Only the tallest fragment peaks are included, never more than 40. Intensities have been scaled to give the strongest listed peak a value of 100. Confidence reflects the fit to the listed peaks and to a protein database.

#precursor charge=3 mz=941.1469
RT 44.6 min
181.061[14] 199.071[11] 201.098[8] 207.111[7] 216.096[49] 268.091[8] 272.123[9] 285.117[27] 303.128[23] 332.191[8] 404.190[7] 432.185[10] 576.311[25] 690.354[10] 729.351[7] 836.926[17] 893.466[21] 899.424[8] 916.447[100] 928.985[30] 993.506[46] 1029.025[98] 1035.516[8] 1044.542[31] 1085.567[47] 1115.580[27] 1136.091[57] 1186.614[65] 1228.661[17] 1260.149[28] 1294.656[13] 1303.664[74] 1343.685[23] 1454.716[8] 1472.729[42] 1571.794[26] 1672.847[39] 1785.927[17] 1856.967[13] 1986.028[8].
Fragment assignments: [(199.071, "b2-NH3"), (216.096, "b2"), (272.123, "int AEA"), (285.117, "b3-H2O"), (303.128, "b3"), (332.191, "y3"), (432.185, "b4-H2O"), (576.311, "y5"), (690.354, "y6"), (836.926, "y15 2+"), (893.466, "y16 2+"), (899.424, "y8-NH3"), (916.447, "y8"), (928.985, "y17 2+"), (993.506, "y18 2+"), (1029.025, "y19 2+"), (1044.542, "y9"), (1085.567, "y20 2+"), (1115.580, "y10"), (1136.091, "y21 2+"), (1186.614, "y22 2+"), (1228.661, "y11"), (1260.149, "y23 2+"), (1294.656, "y24-H2O 2+"), (1303.664, "y24 2+"), (1343.685, "y12"), (1454.716, "y13-H2O"), (1472.729, "y13"), (1571.794, "y14"), (1672.847, "y15"), (1785.927, "y16"), (1856.967, "y17")]
Candidates, best first:
1) SQSFTTLAEALTVEDLAKPENPFNAK: 99%
Modified residues: none
Elemental formula: C125H197N31O43
Precursor error: +0.3 ppm
Share of listed intensity explained: 94%
Cleavages seen: 20 of 25
From protein: Protein OXIDATIVE STRESS 3 LIKE 3 (O3L3, Q29PZ2)
Protein positions: 67-92
Protein's organism: Arabidopsis thaliana
Residues the ladder does not order: S1-Q2, P19-E20, P22-F23, N24-K26

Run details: Taxon: Arabidopsis thaliana. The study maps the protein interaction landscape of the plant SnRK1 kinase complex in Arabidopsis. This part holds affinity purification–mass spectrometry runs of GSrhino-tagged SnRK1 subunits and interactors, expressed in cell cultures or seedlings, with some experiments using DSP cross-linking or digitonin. The peptides result from digestion with trypsin.